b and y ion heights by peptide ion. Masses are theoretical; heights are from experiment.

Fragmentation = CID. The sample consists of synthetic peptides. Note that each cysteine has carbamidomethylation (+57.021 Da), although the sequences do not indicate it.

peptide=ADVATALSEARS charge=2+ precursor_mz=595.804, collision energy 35
262.151:3 "y2"
286.140:2 "b3"
333.188:5 "y3"
357.177:4 "b4"
458.225:3 "b5"
462.231:9 "y4"
529.262:11 "b6"
543.283:100 "b11++"
549.263:17 "y5"
642.346:11 "b7"
662.347:13 "y6"
729.378:9 "b8"
733.384:7 "y7"
834.432:7 "y8"
858.420:3 "b9"
905.469:4 "y9"
929.457:5 "b10"

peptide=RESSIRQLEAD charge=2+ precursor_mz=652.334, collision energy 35
205.082:2 "y2"
286.151:5 "b2"
365.204:14 "b6++"
373.183:4 "b3"
429.233:13 "b7++"
447.209:1 "y4"
460.215:6 "b4"
485.775:16 "b8++"
550.296:100 "b9++"
573.299:16 "b5"
574.283:4 "y10++"
575.267:3 "y5"
585.815:46 "b10++"
729.400:8 "b6"
731.368:5 "y6"
844.452:4 "y7"
931.484:6 "y8"
1018.516:21 "y9"
1147.559:13 "y10"

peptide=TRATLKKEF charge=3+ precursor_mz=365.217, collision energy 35
129.582:23 "b2++"
166.086:32 "y1"
215.624:6 "b4++"
258.156:19 "b2"
276.163:16 "y4++"
329.193:6 "b3"
332.705:13 "y5++"
383.229:3 "y6++"
400.261:68 "b7++"
423.224:19 "y3"
430.241:42 "b4"
464.782:100 "b8++"
543.325:26 "b5"
551.319:35 "y4"
664.403:3 "y5"
671.420:32 "b6"

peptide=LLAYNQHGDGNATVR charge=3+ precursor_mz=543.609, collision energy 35
227.175:6 "b2"
298.213:1 "b3"
584.776:4 "y11++"
666.308:12 "y12++"
701.827:100 "y13++"
758.369:7 "y14++"

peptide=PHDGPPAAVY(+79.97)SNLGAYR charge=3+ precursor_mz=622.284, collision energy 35
235.119:3 "b2"
301.140:2 "b6++"
336.659:4 "b7++"
338.182:15 "y2"
350.146:1 "b3"
372.177:23 "b8++"
407.167:5 "b4"
409.219:11 "y3"
421.711:25 "b9++"
466.241:100 "y4"
504.220:12 "b5"
512.218:6 "y8++"
543.226:45 "b10++"
561.753:37 "y9++"
579.325:26 "y5"
586.742:17 "b11++"
597.271:32 "y10++"
601.273:7 "b6"
632.790:1 "y11++"
643.764:51 "b12++"
672.310:21 "b7"
681.316:2 "y12++"
693.368:14 "y6"
700.306:89 "b13++"
728.816:9 "b14++"
729.842:9 "y13++"
743.347:55 "b8"
758.353:1 "y14++"
764.335:19 "b15++"
780.400:28 "y7"
815.867:6 "y15++"
842.416:16 "b9"
845.867:6 "b16++"
1023.430:31 "y8"
1085.445:4 "b10"
1122.498:3 "y9"
1286.520:1 "b12"